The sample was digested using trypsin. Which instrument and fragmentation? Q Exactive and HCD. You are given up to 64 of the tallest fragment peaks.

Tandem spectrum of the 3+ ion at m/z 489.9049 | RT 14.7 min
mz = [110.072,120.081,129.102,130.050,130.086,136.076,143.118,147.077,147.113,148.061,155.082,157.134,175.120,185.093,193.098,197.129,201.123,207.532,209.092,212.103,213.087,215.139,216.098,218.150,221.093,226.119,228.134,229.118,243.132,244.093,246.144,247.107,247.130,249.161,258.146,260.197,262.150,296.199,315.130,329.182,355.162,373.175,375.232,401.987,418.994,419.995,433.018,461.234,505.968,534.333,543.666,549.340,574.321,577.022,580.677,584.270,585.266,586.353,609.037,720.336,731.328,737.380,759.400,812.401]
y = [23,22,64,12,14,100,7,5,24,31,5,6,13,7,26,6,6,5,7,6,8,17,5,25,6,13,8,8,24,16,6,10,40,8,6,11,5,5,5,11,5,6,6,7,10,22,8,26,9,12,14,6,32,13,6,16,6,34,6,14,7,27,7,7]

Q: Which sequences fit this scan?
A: {"KDEQTEYLNEAK": "99%"}

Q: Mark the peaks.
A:
147.11 → y1
218.15 → y2
461.23 → y4
574.32 → y5
737.38 → y6
373.18 → b3
731.33 → b6
129.10 → y1-H2O
130.09 → y1-NH3
201.12 → y2-NH3
329.18 → y3-H2O
226.12 → b2-H2O
355.16 → b3-H2O
584.27 → b5-H2O
315.13 → int NEA
136.08 → immonium Y

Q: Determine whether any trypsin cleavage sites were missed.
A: 1 found, after K1.

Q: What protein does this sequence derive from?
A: Histidine kinase/HSP90-like ATPase domain-containing protein (BJF96_g10073, A0AA44W839), residues 177 to 188 (shared; other genes: 1).

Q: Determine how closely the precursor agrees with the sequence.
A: Expected m/z 489.9036; deviation +2.7 ppm.

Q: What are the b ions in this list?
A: b3 and b6.